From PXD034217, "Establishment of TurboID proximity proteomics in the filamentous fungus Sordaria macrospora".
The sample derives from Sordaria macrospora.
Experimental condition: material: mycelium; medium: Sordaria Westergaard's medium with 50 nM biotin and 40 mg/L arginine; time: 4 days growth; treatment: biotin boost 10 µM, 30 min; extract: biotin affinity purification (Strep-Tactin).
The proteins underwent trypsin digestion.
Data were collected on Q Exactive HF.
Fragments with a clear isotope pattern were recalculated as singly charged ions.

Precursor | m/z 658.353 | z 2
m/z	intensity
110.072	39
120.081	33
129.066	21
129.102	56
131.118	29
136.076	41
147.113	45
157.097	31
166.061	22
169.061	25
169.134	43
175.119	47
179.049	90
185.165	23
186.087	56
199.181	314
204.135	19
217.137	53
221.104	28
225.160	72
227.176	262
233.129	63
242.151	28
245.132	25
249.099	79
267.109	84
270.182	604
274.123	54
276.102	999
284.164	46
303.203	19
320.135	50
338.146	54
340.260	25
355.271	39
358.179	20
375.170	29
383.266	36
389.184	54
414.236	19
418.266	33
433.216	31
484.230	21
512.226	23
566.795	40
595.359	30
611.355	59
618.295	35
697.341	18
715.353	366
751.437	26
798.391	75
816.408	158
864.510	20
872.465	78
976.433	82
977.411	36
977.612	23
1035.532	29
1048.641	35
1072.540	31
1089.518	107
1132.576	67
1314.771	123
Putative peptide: IIIC[Carbamidomethyl]TPGGGGWGK [90%]
Modifications: carbamidomethylation on C4
Calculated mass: 1314.6754 Da
Share of listed intensity explained: 31%
Protein match: 5-oxoprolinase (SMACR_03136, A0A8S8ZXX1)
Species: Sordaria macrospora
Observed mass: 1314.691 Da
Labelled peaks: {"y1-H2O": 129.102, "y1": 147.113, "a2": 199.181, "y2": 204.135, "b2": 227.176, "b3": 340.260, "y8 2+": 358.179, "internal IC[Carbamidomethyl]T": 375.170, "internal PGGGGW": 512.226, "y7": 618.295, "y8": 715.353, "y9-H2O": 798.391, "y9": 816.408, "y10": 976.433, "y11": 1089.518}